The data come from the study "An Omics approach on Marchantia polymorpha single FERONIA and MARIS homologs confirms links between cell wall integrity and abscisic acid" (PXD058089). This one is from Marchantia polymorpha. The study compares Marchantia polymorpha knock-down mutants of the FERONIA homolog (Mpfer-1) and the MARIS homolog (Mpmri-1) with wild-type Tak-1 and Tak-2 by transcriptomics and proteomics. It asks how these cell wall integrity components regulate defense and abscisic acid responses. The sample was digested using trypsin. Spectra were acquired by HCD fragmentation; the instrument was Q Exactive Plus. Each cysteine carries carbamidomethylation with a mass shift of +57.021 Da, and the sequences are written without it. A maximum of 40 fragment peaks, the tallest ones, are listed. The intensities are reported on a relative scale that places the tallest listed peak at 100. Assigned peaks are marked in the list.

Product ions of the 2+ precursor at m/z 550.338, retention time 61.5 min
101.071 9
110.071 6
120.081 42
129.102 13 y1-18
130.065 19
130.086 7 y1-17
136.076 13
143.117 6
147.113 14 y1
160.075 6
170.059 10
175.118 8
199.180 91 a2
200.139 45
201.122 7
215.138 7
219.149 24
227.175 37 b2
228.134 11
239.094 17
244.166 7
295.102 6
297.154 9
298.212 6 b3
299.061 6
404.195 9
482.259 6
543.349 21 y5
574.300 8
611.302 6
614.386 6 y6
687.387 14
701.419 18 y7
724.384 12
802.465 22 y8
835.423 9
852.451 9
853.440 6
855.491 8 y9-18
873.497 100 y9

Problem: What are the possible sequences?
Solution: LIATSAPSVLK, 0.99

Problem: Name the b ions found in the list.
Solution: b2 and b3.